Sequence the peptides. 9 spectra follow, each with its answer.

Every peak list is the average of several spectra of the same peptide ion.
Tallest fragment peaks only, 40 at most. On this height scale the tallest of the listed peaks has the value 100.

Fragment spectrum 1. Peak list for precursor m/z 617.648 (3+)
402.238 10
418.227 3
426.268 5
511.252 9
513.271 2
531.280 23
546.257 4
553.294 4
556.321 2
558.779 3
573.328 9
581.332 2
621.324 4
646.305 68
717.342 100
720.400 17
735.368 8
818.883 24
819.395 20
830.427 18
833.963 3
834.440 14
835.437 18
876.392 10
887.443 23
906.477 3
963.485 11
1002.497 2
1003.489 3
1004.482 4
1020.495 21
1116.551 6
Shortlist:
- KPLSFFN[Deamidated]EGLADELNR 99%
Intensity explained: 71% | Order not fixed by the main ion series: K1-S4, L14-R16
What each peak is:
402.238: y3
418.227: b7^2
426.268: b4
511.252: b9^2
513.271: y4-H2O
531.280: y4
558.779: b10-H2O^2
573.328: b5
646.305: y5
717.342: y6
720.400: b6
830.427: y7
835.437: b7
887.443: y8
1003.489: b9-H2O
1004.482: b9-NH3
1116.551: b10-H2O

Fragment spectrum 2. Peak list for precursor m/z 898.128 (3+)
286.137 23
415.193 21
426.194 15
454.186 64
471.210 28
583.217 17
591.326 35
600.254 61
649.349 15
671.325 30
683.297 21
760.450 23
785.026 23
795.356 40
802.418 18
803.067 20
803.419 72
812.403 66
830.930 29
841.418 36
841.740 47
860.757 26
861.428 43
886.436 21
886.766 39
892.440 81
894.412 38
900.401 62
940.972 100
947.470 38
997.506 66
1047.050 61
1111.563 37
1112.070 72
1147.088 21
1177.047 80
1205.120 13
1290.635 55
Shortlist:
- LGDNAEVLGYGHLGDGNLHLNIVSSK 90%
Intensity explained: 57% | Order not fixed by the main ion series: L1-G2, G9-Y10, H12-D15, G16-H19, L20-K26
What each peak is:
286.137: b3
454.186: b5-NH3
471.210: b5
591.326: y11^2
600.254: b6
760.450: y7
802.418: y15^2
803.067: y23^3
812.403: b8
830.930: y16^2
841.418: y24^3
841.740: y24^3+i
892.440: p-NH3^3
940.972: y18^2
997.506: y19^2
1047.050: y20^2
1111.563: y21^2
1112.070: y21^2+i
1147.088: y22^2

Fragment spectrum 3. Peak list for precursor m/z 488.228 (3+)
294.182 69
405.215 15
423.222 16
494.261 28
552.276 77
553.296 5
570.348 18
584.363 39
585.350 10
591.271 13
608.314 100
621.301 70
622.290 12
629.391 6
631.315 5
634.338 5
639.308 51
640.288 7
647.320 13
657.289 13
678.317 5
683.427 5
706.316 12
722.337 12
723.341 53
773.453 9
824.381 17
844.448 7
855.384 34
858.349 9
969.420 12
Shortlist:
- IPDPESTDNAEFK 99%
Intensity explained: 78% | Order not fixed by the main ion series: I1-P4, A10-E11, F12-K13
What each peak is:
294.182: y2
405.215: b4-H2O
423.222: b4
494.261: y4
552.276: b5
591.271: y5-NH3
608.314: y5
621.301: b6-H2O
639.308: b6
706.316: y6-NH3
722.337: b7-H2O
723.341: y6
824.381: y7
855.384: b8
969.420: b9

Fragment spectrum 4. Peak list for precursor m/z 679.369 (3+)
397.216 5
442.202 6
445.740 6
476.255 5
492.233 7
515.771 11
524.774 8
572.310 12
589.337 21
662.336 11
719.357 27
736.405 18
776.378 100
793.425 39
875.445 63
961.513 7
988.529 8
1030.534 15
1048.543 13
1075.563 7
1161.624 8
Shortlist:
- HQPLIFGPASLVGGGLTSER 99%
Intensity explained: 99% | Order not fixed by the main ion series: H1-L4, G15-L16, T17-R20
What each peak is:
397.216: b7^2
445.740: b8^2
476.255: b4
492.233: y4
515.771: b10-H2O^2
524.774: b10^2
572.310: b5-NH3
589.337: b5
662.336: y6
719.357: y7
736.405: b6
776.378: y8
793.425: b7
875.445: y9
961.513: b9
988.529: y10
1030.534: b10-H2O
1048.543: b10
1075.563: y11
1161.624: b11

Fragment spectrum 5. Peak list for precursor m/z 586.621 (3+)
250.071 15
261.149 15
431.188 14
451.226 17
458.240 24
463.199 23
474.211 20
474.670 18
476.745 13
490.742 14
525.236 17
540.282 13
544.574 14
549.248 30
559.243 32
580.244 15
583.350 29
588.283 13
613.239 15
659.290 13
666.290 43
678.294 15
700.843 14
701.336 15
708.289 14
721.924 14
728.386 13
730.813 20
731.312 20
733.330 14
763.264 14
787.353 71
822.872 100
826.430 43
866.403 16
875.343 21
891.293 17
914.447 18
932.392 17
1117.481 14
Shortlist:
- LALEHEHDQDIYFK 90%
Intensity explained: 31% | Order not fixed by the main ion series: H5-K14
What each peak is:
451.226: int ALEH
666.290: y10^2
730.813: y11^2
731.312: y11^2+i
787.353: y12^2
822.872: y13^2

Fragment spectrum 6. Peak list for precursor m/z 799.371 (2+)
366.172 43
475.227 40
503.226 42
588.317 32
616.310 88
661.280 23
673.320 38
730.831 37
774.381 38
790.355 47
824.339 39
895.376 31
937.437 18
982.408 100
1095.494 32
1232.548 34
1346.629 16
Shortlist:
- HDLHISAYGEGNER 99%
Intensity explained: 98% | Protein: Glutamine synthetase, chloroplastic (GLN2, P25462) | Order not fixed by the main ion series: G9-R14
What each peak is:
366.172: b3
475.227: a4
503.226: b4
588.317: a5
616.310: b5
661.280: y6
673.320: y12^2
730.831: y13^2
774.381: b7
790.355: p-H2O^2
824.339: y7
895.376: y8
937.437: b8
982.408: y9
1095.494: y10
1232.548: y11

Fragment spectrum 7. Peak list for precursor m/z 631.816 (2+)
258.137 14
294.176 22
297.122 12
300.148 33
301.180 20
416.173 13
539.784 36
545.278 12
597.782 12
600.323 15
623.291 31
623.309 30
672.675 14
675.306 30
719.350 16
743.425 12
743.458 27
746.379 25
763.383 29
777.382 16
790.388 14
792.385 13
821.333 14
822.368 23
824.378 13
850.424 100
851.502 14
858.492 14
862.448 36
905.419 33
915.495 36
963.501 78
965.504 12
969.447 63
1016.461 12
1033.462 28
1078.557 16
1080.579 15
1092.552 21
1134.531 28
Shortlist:
- KTQDAMFFFK 99%
Intensity explained: 31% | Order not fixed by the main ion series: F9-K10
What each peak is:
294.176: y2
416.173: int TQDA
623.309: p-NH3^2
675.306: b6
719.350: y5
790.388: y6
822.368: b7
905.419: y7
969.447: b8
1016.461: y8-NH3
1033.462: y8
1134.531: y9

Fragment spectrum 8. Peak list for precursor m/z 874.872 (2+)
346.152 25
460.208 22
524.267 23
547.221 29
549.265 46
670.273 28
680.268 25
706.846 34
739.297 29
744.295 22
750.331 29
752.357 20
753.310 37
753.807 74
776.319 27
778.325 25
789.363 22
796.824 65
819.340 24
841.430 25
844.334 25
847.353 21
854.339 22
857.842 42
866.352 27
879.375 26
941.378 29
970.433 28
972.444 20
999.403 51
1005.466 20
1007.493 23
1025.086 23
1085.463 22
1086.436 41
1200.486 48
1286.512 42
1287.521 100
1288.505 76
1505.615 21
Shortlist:
- GVSFASGGSGYDDSTAN[Deamidated]R 99%
Intensity explained: 48% | Order not fixed by the main ion series: G1-V2, F4-S6, G10-Y11, T15-R18
What each peak is:
549.265: b6
744.295: y15-H2O^2
750.331: b9
753.310: y15^2
789.363: b10-H2O
796.824: y16^2
866.352: p-NH3^2
970.433: b11
999.403: y9
1085.463: b12
1086.436: y10
1200.486: b13
1287.521: b14
1288.505: b14+i
1505.615: y15

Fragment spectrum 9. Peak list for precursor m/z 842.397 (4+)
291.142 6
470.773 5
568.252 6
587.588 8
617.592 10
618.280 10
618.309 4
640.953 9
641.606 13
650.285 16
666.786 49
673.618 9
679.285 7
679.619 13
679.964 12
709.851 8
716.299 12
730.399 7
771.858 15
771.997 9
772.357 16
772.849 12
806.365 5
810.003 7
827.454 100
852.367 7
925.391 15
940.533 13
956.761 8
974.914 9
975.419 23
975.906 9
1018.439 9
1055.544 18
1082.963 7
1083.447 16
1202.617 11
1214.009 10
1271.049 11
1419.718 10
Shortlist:
- KMDNC[Carbamidomethyl]KPC[Carbamidomethyl]GGAIPLC[Carbamidomethyl]M[Oxidation]VSEFDLPLDLVDR 90%
Intensity explained: 69% | Order not fixed by the main ion series: K1-I12, P13-L14, L24-R29
What each peak is:
470.773: y8^2
568.252: b15^3
650.285: b17^3
666.786: b12^2
679.285: b18^3
679.619: b18^3+i
679.964: b18^3+2i
709.851: y12^2
730.399: y6
771.858: b14^2
772.357: b14^2+i
772.849: b14^2+2i
827.454: y7
925.391: b16^2
940.533: y8
974.914: b17^2
1018.439: b18^2
1055.544: y9
1082.963: b19^2
1083.447: b19^2+i
1202.617: y10
1214.009: b21^2

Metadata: Source species: Zea mays. Precursors were fragmented using CID.